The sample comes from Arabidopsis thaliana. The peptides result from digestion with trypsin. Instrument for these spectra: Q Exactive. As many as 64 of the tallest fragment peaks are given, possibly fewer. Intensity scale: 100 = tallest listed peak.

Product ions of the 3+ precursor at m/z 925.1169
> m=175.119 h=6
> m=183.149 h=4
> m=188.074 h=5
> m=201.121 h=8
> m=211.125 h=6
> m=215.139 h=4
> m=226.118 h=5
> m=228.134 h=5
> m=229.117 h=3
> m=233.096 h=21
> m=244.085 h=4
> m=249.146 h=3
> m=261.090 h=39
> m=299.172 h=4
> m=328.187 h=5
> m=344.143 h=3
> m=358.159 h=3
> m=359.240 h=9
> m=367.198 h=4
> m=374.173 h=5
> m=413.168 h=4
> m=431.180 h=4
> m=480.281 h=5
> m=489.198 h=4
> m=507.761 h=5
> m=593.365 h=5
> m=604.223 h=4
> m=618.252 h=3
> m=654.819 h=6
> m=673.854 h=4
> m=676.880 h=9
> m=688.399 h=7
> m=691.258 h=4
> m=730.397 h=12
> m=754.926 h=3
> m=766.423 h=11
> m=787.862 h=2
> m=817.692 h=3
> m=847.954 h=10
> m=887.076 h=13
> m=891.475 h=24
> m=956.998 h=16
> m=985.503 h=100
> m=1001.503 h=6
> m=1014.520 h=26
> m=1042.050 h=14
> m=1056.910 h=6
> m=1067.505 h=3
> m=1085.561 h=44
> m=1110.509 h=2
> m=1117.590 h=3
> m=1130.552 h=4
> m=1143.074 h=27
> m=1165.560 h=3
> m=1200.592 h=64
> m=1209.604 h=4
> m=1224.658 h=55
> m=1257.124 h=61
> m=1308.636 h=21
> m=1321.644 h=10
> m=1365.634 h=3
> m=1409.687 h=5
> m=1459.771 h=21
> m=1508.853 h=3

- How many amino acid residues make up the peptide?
  A total of 26 residues.

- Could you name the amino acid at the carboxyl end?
  Arginine, written R.

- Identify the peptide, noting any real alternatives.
  MEIDDSIGMSGEGVKPLPNDITDALR
Reliability: firm, 99%

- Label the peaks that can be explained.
  985.503  y19 2+
1200.592  y23 2+
1257.124  y24 2+
1224.658  y11
1085.561  y21 2+
261.090  b2
1143.074  y22 2+
1014.520  y9
891.475  y17 2+
233.096  a2
956.998  y18 2+
1042.050  y20 2+
1321.644  y25 2+
847.954  y16 2+
359.240  y3
676.880  y12 2+
201.121  int. SI
688.399  y6
175.119  y1
374.173  b3
507.761  y9 2+
489.198  b4
691.258  b6
431.180  int. IDDS
215.139  int. IT
604.223  b5
754.926  y14 2+
344.143  int. IDD
358.159  int. EID
1508.853  y14
229.117  int. ID